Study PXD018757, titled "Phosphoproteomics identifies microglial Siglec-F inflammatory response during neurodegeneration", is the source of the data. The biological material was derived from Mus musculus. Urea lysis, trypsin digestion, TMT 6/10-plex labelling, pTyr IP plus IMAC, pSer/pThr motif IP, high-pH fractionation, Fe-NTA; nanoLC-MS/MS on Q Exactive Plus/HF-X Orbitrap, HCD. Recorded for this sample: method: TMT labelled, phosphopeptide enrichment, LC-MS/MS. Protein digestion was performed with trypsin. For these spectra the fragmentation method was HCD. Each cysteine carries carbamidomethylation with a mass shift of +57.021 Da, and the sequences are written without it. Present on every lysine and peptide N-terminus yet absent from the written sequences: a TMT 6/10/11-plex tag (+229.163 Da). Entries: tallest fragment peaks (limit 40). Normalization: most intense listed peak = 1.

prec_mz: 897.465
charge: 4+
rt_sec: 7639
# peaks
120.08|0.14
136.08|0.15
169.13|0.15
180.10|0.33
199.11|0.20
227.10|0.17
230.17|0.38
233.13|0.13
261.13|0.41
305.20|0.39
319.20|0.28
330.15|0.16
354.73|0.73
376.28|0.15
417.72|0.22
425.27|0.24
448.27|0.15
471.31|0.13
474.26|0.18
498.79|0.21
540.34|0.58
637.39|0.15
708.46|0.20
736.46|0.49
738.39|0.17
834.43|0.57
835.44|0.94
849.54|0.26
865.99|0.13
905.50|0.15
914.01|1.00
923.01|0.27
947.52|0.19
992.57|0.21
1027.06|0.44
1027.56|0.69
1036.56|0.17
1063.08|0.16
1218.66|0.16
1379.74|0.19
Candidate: GALS[Phospho]PVLM[Oxidation]LSAAPEPPPRPPPALS[Phospho]PPGPGSAPR
How sure: 90%
Chemical formula: C152[13C]4H255N40[15N]O49P2S
Explained intensity: 60%
Protein's organism: Mus musculus
Measured neutral mass: 3585.831 Da
Order taken from the database: G1-L3, S4-V6, M8-S24, P26-R33
Peak assignments:
y19-H3PO4++: 914.01
y9: 835.44
y21-H3PO4++ iso1: 1027.56
b4-H3PO4: 540.34
b6: 834.43
b6-H3PO4: 736.46
y21-H3PO4++: 1027.06
LM[Oxidation] internal: 261.13
whole tag: 230.17
b7-H3PO4: 849.54
PE-CO internal: 199.11
b7: 947.52
y15-H3PO4: 1379.74
y8: 738.39
PE internal: 227.10
PPPR internal: 448.27
b5-H3PO4: 637.39
b3: 471.31
LM[Oxidation]-CO internal: 233.13